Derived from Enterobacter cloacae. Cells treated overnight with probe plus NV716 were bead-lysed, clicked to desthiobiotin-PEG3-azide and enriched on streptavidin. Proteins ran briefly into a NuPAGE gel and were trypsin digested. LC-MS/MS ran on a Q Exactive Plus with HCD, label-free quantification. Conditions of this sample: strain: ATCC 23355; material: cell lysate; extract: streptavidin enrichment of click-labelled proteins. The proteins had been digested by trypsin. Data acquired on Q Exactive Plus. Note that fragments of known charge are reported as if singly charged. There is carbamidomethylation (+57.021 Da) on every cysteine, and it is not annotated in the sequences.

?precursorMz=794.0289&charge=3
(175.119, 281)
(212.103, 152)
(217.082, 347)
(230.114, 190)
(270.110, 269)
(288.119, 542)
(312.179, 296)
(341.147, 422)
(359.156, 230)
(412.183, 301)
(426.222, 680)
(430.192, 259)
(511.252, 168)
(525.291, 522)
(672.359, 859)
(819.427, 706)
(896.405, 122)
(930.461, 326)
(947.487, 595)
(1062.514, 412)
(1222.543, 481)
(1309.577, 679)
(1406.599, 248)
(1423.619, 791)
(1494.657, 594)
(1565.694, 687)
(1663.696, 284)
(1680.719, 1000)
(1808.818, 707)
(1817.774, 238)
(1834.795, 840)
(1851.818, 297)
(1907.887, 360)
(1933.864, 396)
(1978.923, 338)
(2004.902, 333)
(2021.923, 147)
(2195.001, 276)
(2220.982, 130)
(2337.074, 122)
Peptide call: AASEAVK[+43.0058]DAANSCDQFFVNHR (90%)
Elemental formula: C99H150N32O35S; Monoisotopic mass: 2379.0662 Da; Precursor error: -0.6 ppm; Intensity explained: 87%; From protein: Small ribosomal subunit protein uS2 (rpsB, A0A176X538); Species: Enterobacter cloacae; Neutral mass: 2379.065 Da
Peak identities: 175.12: y1, 212.10: b3-H2O, 217.08: int SE, 230.11: b3, 270.11: int ASE-H2O, 288.12: int ASE, 312.18: y2, 341.15: b4-H2O, 359.16: b4, 412.18: b5-H2O, 426.22: y3, 430.19: b5, 511.25: b6-H2O, 525.29: y4, 672.36: y5, 819.43: y6, 930.46: y7-NH3, 947.49: y7, 1062.51: y8, 1222.54: y9, 1309.58: y10, 1406.60: y11-NH3, 1423.62: y11, 1494.66: y12, 1565.69: y13, 1663.70: y14-NH3, 1680.72: y14, 1834.80: y15-NH3, 1851.82: y15, 1933.86: y16-NH3, 2004.90: y17-NH3, 2021.92: y17, 2220.98: y19-NH3